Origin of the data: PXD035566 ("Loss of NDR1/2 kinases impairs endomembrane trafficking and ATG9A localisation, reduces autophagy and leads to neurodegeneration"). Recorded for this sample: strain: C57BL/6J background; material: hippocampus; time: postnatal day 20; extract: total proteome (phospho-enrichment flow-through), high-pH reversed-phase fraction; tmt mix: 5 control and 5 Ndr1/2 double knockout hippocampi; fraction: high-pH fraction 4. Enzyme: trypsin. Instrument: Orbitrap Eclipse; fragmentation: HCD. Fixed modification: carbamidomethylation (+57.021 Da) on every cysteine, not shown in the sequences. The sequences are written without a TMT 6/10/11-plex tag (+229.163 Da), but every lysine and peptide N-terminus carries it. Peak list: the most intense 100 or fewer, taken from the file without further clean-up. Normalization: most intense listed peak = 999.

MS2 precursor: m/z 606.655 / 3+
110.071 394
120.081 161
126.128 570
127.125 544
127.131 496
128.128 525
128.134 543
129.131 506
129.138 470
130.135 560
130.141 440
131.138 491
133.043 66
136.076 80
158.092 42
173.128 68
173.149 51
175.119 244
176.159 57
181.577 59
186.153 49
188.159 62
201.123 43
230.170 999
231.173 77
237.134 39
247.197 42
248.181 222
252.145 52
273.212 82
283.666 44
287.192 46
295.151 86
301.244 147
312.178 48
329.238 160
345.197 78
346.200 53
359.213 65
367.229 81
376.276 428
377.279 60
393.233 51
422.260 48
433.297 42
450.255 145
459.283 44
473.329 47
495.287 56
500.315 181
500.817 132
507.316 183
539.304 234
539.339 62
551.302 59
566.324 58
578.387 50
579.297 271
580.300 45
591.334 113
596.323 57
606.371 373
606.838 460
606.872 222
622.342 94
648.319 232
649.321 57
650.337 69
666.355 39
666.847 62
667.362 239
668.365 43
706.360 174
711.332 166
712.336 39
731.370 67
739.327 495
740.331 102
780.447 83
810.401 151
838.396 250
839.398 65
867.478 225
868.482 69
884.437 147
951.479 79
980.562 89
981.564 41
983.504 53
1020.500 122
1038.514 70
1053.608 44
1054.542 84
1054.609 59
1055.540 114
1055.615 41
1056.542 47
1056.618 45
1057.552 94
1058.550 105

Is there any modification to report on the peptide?
No, none to report.

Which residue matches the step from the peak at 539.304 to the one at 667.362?
The distance between the peaks is 128.058, which fits the residue mass of glutamine (Q), 128.059.

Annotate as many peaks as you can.
- whole tag, 230.170
- tag reporter, 126.128
- tag reporter, 130.135
- tag reporter, 127.125
- tag reporter, 128.134
- tag reporter, 128.128
- tag reporter, 129.131
- tag reporter, 127.131
- b4, 739.327
- tag reporter, 131.138
- tag reporter, 129.138
- tag reporter, 130.141
- imm(H), 110.071
- b3, 579.297
- b5, 838.396
- y1, 175.119
- y6, 667.362
- y5, 539.304
- y8, 867.478
- a4, 711.332
- a5, 810.401
- b2, 450.255
- b7-H2O, 1020.500
- b4 isotope, 740.331
- y9, 980.562
- y2-NH3, 295.151
- y7, 780.447
- imm(Y), 136.076
- b6, 951.479
- whole tag isotope, 231.173
- b7, 1038.514
- y6-NH3, 650.337
- y8 isotope, 868.482
- imm(C(cam)), 133.043
- b5 isotope, 839.398
- a3, 551.302
- y3-H2O, 393.233
- y2, 312.178
- a2, 422.260
- b1, 287.192
- b3 isotope, 580.300
- y6 isotope, 668.365
- y1-NH3, 158.092
- y9 isotope, 981.564
- a4 isotope, 712.336

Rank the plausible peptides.
GYECVLSIQGAVHR
P(correct): 99%

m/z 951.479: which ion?
Ion b6 is the peak at m/z 951.479: the first 6 residues (GYECVL), charge 1+.

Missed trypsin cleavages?
None.